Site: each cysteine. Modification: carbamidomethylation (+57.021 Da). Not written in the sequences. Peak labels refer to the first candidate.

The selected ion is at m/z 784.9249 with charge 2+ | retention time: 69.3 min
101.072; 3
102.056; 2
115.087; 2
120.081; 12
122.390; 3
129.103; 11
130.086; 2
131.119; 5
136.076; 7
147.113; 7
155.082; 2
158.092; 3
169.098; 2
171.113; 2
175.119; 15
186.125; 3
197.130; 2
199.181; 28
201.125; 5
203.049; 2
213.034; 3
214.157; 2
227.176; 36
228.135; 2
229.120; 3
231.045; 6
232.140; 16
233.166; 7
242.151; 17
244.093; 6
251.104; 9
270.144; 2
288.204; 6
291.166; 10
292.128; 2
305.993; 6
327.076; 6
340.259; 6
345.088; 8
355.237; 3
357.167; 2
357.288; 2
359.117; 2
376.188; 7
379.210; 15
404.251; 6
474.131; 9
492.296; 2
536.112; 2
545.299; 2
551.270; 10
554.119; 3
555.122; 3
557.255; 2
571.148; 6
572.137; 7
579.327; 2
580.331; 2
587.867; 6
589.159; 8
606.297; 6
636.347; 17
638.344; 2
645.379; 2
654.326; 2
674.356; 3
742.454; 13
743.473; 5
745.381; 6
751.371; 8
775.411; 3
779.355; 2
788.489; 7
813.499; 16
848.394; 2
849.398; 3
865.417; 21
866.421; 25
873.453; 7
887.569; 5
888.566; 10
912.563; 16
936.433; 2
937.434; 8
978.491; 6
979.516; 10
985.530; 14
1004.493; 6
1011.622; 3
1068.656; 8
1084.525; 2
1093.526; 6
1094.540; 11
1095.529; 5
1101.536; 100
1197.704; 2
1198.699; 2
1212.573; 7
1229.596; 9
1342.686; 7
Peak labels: [(1101.536, "y9"), (227.176, "b2"), (199.181, "a2"), (175.119, "y1"), (551.270, "y9^2"), (1229.596, "y10"), (1342.686, "y11"), (873.453, "y7"), (1212.573, "y10-17"), (745.381, "y6"), (606.297, "y10-18^2"), (1004.493, "y8"), (288.204, "y2"), (340.259, "b3"), (355.237, "int ILQ"), (674.356, "y5"), (101.072, "imm Q"), (158.092, "y1-17"), (1084.525, "y9-17"), (102.056, "imm E")]
Likeliest peptide: LILQPMQAQEELR (firm, 99%)
Chemical formula: C68H117N19O21S
Precursor error: -2.5 ppm
Backbone bonds with an ion: 9 of 12
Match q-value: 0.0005
Protein's organism: Clostridioides difficile
Observed mass: 1567.835 Da
Order not shown by the fragments: Q9-E11

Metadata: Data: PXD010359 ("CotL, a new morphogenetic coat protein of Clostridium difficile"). The sample under study is from Clostridioides difficile 630. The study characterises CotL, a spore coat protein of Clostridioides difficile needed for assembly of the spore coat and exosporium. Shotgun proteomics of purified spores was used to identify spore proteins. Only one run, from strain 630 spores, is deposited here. Recorded for this sample: strain: 630; material: spores; extract: total spore proteins, urea 8 M. The digest was prepared with trypsin. MS instrument: Q Exactive HF | fragmentation: HCD.